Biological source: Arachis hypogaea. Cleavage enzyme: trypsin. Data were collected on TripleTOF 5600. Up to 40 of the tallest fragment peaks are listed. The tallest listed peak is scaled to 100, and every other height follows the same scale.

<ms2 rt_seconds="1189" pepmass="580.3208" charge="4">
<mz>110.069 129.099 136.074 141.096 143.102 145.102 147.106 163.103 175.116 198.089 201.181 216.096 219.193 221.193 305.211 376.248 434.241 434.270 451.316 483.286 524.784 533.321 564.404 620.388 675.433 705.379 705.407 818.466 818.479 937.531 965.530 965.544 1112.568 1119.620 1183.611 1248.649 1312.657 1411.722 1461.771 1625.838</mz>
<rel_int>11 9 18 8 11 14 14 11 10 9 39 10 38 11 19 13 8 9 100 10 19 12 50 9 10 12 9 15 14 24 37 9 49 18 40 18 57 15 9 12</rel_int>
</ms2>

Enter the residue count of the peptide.
14 residues.

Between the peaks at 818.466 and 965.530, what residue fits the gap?
For a gap of 147.064, the match is phenylalanine (F), with residue mass 147.068.

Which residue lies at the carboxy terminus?
K, lysine.

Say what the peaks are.
198.089 int NT-H2O | 216.096 int NT | 305.211 intact tag | 451.316 y1 | 564.404 y2 | 675.433 y3-NH3 | 705.379 b3 | 818.466 b4 | 965.530 b5 | 1112.568 b6 | 1183.611 b7 | 1248.649 b8-CH4SO | 1312.657 b8 | 1411.722 b9 | 1461.771 b10-CH4SO

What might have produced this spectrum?
(itraq8)-RDELFM(ox)AEVNTQLK(itraq8)
ID confidence: high